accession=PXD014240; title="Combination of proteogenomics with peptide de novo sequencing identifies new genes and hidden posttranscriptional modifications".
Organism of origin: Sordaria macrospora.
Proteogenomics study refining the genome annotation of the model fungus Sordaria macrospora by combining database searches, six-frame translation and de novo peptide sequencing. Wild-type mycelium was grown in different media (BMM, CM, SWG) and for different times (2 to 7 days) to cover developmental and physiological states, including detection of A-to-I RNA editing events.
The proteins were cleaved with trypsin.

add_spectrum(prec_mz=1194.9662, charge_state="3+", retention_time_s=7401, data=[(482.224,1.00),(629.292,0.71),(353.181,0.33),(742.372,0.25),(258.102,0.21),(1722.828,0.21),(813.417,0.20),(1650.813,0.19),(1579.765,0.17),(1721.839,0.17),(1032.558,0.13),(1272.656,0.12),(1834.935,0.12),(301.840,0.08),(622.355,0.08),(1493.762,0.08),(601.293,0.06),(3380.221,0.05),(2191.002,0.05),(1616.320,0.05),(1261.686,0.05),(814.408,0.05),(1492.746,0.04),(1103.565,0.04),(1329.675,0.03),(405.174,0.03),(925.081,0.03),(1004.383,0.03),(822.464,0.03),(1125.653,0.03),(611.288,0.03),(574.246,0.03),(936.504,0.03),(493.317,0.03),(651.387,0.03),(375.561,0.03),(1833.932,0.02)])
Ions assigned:
- 493.317: y4
- 622.355: y5 +E
- 1032.558: y9
- 1261.686: y12 +GTA
- 1492.746: y15 +GSS
- 1579.765: y16 +S
- 1650.813: y17 +A
- 1721.839: y18 +A
- 1834.935: y19 +L
- 353.181: b3 +[-17.0265]-QIQ
- 482.224: b4 +E
- 629.292: b5 +F
- 742.372: b6 +I
- 813.417: b7 +A
- 611.288: b5-H2O
- 601.293: a5
- 405.174: internal QEF
- 1493.762: y15 iso1
- 1722.828: y18 iso1
Rank 1: [-17.0265]-QIQEFIALNPALANELLAASGSSGTAPDVVEAFKK
ID confidence: fairly confident, 90%
Close rivals: none
Modified residues: cyclisation to pyroglutamate on the N-terminus
Formula: C161H256N40O52
Mass error: +4.2 ppm
Matched intensity: 80%
Bonds covered: 14 of 34
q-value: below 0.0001
Species: Sordaria macrospora
Observed mass: 3581.877 Da
Residues whose order the peaks leave open: Q1-Q3, L8-L16, G21-S23, G24-A26, P27-V30, A32-K35